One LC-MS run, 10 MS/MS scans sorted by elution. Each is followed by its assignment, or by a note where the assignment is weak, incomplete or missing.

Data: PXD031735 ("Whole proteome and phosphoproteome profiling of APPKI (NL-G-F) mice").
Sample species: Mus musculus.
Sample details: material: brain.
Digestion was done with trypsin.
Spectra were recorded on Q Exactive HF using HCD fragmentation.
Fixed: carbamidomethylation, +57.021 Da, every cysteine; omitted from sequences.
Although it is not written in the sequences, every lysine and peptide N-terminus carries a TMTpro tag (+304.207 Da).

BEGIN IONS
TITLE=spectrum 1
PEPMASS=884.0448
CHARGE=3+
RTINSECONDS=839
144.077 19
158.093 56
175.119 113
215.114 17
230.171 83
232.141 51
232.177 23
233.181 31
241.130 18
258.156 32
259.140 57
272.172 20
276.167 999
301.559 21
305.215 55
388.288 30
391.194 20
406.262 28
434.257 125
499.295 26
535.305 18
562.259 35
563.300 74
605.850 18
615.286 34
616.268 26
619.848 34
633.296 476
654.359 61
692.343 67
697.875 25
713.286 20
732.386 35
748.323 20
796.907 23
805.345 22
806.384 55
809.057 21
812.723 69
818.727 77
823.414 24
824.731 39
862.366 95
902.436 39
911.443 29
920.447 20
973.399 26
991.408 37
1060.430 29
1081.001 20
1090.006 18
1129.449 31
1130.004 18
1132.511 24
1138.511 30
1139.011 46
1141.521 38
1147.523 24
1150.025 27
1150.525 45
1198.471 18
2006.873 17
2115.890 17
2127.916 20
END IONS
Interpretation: EEENKS[Phospho]SS[Phospho]EGGDAGNDTR
P(correct): 0.90
Close rivals: EEENKSS[Phospho]S[Phospho]EGGDAGNDTR - 0.05
The fragments leave the site open.
Protein: Hepatoma-derived growth factor-related protein 3 (Hdgfl3, Q9JMG7)
Position in protein: 172-189
Fragment annotation for the first candidate:
- 175.119: y1+
- 276.167: y2+
- 391.194: y3+
- 562.259: y5+
- 633.296: y6+
- 748.323: y7+
- 805.345: y8+
- 862.366: y9+
- 991.408: y10+
- 434.257: b1+
- 563.300: b2+
- 692.343: b3+
- 806.384: b4+
- 619.848: b5++
- 158.093: y1-NH3+
- 258.156: y2-H2O+
- 259.140: y2-NH3+
- 615.286: y6-H2O+
- 616.268: y6-NH3+
- 973.399: y10-H2O+
- 1060.430: y11-H3PO4+
- 654.359: b6-H3PO4++
- 697.875: b7-H3PO4++
- 406.262: a1+
- 535.305: a2+
- 305.215: cleaved tag

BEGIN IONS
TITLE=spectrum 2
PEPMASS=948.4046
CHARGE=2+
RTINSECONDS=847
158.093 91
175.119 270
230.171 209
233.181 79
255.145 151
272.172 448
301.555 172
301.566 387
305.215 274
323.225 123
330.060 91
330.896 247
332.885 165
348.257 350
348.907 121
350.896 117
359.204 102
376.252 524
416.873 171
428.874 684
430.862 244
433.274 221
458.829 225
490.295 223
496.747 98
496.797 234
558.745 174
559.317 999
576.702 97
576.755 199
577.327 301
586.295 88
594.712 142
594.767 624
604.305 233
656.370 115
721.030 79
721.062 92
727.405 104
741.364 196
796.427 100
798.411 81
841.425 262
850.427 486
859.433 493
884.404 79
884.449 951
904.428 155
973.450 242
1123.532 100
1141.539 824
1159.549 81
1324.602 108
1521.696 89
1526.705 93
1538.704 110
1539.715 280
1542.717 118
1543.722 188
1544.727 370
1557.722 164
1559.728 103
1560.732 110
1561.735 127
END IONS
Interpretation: AGGS[Phospho]PAS[Phospho]YHGSTSPR
P(correct): 0.99
Close rivals: none
Protein: Epsin-2 (Epn2, Q8CHU3)
Position in protein: 189-203
Fragment annotation:
- 175.119: y1+
- 272.172: y2+
- 359.204: y3+
- 604.305: y6+
- 741.364: y7+
- 904.428: y8+
- 376.252: b1+
- 433.274: b2+
- 490.295: b3+
- 158.093: y1-NH3+
- 255.145: y2-NH3+
- 586.295: y6-H2O+
- 973.450: y9-H3PO4+
- 1141.539: y11-H3PO4+
- 559.317: b4-H3PO4+
- 656.370: b5-H3PO4+
- 727.405: b6-H3PO4+
- 348.257: a1+
- 305.215: cleaved tag

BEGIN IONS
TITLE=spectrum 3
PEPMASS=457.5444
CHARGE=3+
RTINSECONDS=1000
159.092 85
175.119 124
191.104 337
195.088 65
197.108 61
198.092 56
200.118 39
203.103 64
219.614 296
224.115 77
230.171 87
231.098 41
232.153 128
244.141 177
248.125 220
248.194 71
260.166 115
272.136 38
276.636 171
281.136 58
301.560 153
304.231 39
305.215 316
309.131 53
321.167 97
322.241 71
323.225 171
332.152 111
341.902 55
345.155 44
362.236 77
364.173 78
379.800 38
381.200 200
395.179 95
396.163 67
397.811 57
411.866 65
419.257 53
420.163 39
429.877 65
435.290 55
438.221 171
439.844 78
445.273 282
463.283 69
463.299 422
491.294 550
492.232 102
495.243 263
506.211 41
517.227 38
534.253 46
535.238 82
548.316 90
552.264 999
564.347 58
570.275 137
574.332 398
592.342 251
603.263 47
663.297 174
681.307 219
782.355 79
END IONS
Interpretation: WTEGGGHS[Phospho]R
P(correct): 0.95
Close rivals: none
Protein: Secretogranin-1 (Chgb, P16014)
Position in protein: 122-130
Fragment annotation:
- 175.119: y1+
- 491.294: b1+
- 592.342: b2+
- 244.141: y2-H3PO4+
- 381.200: y3-H3PO4+
- 191.104: y3-H3PO4++
- 438.221: y4-H3PO4+
- 219.614: y4-H3PO4++
- 495.243: y5-H3PO4+
- 248.125: y5-H3PO4++
- 552.264: y6-H3PO4+
- 276.636: y6-H3PO4++
- 681.307: y7-H3PO4+
- 782.355: y8-H3PO4+
- 574.332: b2-H2O+
- 463.299: a1+
- 564.347: a2+
- 195.088: int. GH
- 203.103: int. TE-CO
- 231.098: int. TE
- 309.131: int. GGGH
- 159.092: immonium W
- 305.215: cleaved tag

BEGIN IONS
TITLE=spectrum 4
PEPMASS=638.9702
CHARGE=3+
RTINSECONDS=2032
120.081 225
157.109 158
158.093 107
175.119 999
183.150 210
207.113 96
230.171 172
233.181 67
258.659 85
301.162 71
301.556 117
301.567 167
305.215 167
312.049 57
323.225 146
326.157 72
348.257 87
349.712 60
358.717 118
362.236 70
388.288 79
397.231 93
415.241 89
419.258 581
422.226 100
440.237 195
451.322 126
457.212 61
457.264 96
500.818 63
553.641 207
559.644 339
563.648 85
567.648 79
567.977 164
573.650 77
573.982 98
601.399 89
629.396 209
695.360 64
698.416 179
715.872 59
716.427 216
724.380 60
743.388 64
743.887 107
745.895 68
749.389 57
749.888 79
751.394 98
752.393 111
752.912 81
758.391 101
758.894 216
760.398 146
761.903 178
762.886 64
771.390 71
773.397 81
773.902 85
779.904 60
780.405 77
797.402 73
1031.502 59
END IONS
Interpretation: GGPISFS[Phospho]SSRS[Phospho]GRR
P(correct): 0.25
Close rivals: GGPISFSS[Phospho]SRS[Phospho]GRR - 0.20; GGPISFSSS[Phospho]RS[Phospho]GRR - 0.20; GGPISFS[Phospho]S[Phospho]SRSGRR - 0.05
The fragments leave the site open.
Fragment annotation for the first candidate:
- 175.119: y1+
- 362.236: b1+
- 419.258: b2+
- 629.396: b4+
- 716.427: b5+
- 157.109: y1-H2O+
- 158.093: y1-NH3+
- 457.264: y4-H3PO4+
- 698.416: b5-H2O+
- 601.399: a4+
- 120.081: immonium F
- 305.215: cleaved tag

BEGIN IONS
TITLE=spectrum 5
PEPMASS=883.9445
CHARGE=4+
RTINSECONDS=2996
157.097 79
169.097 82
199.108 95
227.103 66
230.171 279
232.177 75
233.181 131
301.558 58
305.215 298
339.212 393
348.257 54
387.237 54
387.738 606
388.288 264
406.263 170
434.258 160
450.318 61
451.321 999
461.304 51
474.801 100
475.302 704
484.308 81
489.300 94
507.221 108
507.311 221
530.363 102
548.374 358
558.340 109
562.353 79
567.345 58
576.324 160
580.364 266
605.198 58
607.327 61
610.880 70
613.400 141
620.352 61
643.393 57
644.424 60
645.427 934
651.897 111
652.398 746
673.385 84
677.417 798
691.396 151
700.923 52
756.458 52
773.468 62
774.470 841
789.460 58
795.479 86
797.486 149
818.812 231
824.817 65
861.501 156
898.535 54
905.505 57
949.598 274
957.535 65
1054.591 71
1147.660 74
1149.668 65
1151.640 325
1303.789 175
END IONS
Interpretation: EKT[Phospho]PS[Phospho]PKEEDEEAESPPEK
P(correct): 0.85
Close rivals: none
Protein: Nuclear ubiquitous casein and cyclin-dependent kinase substrate 1 (Nucks1, Q80XU3)
Position in protein: 200-218
Fragment annotation:
- 451.321: y1+
- 580.364: y2+
- 677.417: y3+
- 339.212: y3++
- 774.470: y4+
- 387.738: y4++
- 861.501: y5+
- 434.258: b1+
- 562.353: y2-H2O+
- 756.458: y4-H2O+
- 949.598: b3-H3PO4+
- 475.302: b3-H3PO4++
- 607.327: b5-H3PO4++
- 406.263: a1+
- 199.108: int. PE-CO
- 227.103: int. PE
- 530.363: int. PK
- 673.385: int. KEE-H2O
- 691.396: int. KEE
- 305.215: cleaved tag

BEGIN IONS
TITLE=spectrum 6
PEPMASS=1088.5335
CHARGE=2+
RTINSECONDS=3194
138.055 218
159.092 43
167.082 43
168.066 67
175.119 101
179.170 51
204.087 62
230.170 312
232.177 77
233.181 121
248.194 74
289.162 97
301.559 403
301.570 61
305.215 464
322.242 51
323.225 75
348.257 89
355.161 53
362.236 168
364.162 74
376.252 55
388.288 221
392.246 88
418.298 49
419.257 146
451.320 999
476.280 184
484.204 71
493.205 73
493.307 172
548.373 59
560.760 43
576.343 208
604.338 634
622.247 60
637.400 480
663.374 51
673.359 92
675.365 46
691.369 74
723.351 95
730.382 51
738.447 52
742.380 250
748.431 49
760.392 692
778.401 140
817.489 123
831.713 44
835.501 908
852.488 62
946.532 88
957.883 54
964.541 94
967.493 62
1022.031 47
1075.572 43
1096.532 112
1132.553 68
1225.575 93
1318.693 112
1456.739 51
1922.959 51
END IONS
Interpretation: GGGQSS[Phospho]PQEEPTWK
P(correct): 0.98
Close rivals: none
Protein: Pre-mRNA-splicing factor CWC22 homolog (Cwc22, Q8C5N3)
Position in protein: 101-114
Fragment annotation:
- 451.320: y1+
- 637.400: y2+
- 738.447: y3+
- 835.501: y4+
- 964.541: y5+
- 1318.693: y8+
- 362.236: b1+
- 419.257: b2+
- 476.280: b3+
- 604.338: b4+
- 691.369: b5+
- 817.489: y4-H2O+
- 946.532: y5-H2O+
- 1075.572: y6-H2O+
- 673.359: b5-H2O+
- 760.392: b6-H3PO4+
- 576.343: a4+
- 663.374: a5+
- 355.161: int. PQE
- 484.204: int. PQEE
- 159.092: immonium W
- 305.215: cleaved tag

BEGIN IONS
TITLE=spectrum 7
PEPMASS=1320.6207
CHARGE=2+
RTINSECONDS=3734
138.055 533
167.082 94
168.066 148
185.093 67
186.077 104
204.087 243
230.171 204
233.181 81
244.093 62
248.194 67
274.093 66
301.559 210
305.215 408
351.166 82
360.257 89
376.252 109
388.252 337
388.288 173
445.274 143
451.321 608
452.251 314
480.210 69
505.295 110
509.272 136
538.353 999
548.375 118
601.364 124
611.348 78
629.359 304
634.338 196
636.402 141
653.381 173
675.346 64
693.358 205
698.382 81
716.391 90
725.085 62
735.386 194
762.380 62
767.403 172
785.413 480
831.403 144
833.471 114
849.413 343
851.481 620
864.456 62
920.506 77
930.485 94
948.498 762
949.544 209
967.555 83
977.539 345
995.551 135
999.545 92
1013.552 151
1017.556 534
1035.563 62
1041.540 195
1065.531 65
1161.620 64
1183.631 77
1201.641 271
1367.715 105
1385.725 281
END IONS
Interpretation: M[Oxidation]GPSSS[Phospho]PIPSPSPS[Phospho]PTDSK
P(correct): 0.60
Close rivals: M[Oxidation]GPSS[Phospho]SPIPSPSPS[Phospho]PTDSK - 0.20; M[Oxidation]GPSSS[Phospho]PIPSPS[Phospho]PSPTDSK - 0.05
The fragments leave the site open.
Protein: Protein kinase C gamma type (Prkcg, P63318)
Position in protein: 317-335
Fragment annotation for the first candidate:
- 451.321: y1+
- 538.353: y2+
- 653.381: y3+
- 851.481: y5+
- 452.251: b1+
- 509.272: b2+
- 693.358: b4+
- 833.471: y5-H2O+
- 920.506: y6-H3PO4+
- 1017.556: y7-H3PO4+
- 1201.641: y9-H3PO4+
- 1385.725: y11-H3PO4+
- 445.274: b2-CH4SO+
- 629.359: b4-CH4SO+
- 675.346: b4-H2O+
- 716.391: b5-CH4SO+
- 762.380: b5-H2O+
- 849.413: b6-H3PO4+
- 305.215: cleaved tag

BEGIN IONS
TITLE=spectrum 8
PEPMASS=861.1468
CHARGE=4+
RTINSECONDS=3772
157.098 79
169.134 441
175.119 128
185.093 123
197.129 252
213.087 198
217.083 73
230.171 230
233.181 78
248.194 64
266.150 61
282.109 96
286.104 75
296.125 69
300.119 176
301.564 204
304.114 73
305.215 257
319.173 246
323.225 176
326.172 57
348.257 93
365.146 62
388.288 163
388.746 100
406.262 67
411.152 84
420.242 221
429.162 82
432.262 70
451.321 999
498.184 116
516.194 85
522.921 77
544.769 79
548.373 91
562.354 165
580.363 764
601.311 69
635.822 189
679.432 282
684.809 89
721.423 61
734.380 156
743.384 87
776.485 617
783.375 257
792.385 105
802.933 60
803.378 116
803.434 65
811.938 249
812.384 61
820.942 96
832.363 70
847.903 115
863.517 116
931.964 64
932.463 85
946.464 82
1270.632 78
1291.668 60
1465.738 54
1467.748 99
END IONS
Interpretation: DENERAS[Phospho]LS[Phospho]PM[Oxidation]DEPVPDSESPVEK
P(correct): 0.90
Close rivals: none
Protein: Microtubule-associated protein 1B (Map1b, P14873)
Position in protein: 1365-1388
Fragment annotation:
- 451.321: y1+
- 580.363: y2+
- 679.432: y3+
- 776.485: y4+
- 388.746: y4++
- 863.517: y5+
- 432.262: y5++
- 1291.668: y9+
- 420.242: b1+
- 562.354: y2-H2O+
- 544.769: b7-H3PO4++
- 601.311: b8-H3PO4++
- 684.809: b9-H3PO4++
- 282.109: int. PDS-H2O
- 286.104: int. SES-H2O
- 300.119: int. PDS
- 304.114: int. SES
- 326.172: int. EPV
- 429.162: int. PDSE
- 516.194: int. PDSES
- 305.215: cleaved tag

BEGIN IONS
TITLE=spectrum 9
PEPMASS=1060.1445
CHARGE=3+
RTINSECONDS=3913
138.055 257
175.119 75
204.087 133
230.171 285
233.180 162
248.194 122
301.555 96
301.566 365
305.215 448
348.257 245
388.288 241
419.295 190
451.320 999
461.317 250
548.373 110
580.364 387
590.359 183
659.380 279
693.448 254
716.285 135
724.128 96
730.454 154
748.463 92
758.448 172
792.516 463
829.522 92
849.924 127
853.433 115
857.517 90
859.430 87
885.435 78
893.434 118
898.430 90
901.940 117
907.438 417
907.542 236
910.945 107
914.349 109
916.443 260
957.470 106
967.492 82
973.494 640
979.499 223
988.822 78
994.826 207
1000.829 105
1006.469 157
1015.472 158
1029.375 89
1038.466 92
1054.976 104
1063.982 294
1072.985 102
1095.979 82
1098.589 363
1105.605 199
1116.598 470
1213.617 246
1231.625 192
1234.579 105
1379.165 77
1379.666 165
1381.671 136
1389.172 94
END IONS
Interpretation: RES[Phospho]VVS[Phospho]GDDRAEEDM[Oxidation]DDVLEK
P(correct): 0.99
Close rivals: none
Protein: Microtubule-associated protein 1B (Map1b, P14873)
Position in protein: 987-1007
Fragment annotation:
- 451.320: y1+
- 580.364: y2+
- 693.448: y3+
- 792.516: y4+
- 907.542: y5+
- 885.435: y12++
- 461.317: b1+
- 590.359: b2+
- 1105.605: y7-CH4SO+
- 853.433: y12-CH4SO++
- 659.380: b3-H3PO4+
- 758.448: b4-H3PO4+
- 857.517: b5-H3PO4+
- 305.215: cleaved tag

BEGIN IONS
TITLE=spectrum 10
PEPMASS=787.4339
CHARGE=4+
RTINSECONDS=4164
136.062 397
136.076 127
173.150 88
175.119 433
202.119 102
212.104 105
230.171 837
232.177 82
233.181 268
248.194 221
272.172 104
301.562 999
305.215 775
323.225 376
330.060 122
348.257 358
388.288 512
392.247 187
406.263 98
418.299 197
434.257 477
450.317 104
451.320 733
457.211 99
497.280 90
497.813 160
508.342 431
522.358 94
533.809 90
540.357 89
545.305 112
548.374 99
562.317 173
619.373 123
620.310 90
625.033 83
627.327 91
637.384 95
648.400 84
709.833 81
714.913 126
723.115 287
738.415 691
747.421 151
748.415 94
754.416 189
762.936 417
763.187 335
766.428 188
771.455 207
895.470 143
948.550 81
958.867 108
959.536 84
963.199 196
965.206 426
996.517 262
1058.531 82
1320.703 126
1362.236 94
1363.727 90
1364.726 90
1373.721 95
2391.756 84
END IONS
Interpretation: EQKLS[Phospho]TDDLKTEEEGK
P(correct): 0.65
Close rivals: EQKLST[Phospho]DDLKTEEEGK - 0.35
The fragments leave the site open.
Protein: Sodium channel regulatory subunit beta-2 (Scn2b, Q56A07)
Position in protein: 188-203
Fragment annotation for the first candidate:
- 451.320: y1+
- 508.342: y2+
- 637.384: y3+
- 766.428: y4+
- 895.470: y5+
- 996.517: y6+
- 714.913: y7++
- 771.455: y8++
- 434.257: b1+
- 562.317: b2+
- 497.813: b3++
- 619.373: y3-H2O+
- 748.415: y4-H2O+
- 754.416: b8-H3PO4++
- 406.263: a1+
- 762.936: prec-H3PO4++++
- 305.215: cleaved tag
- 763.187: prec-H3PO4++++ 13C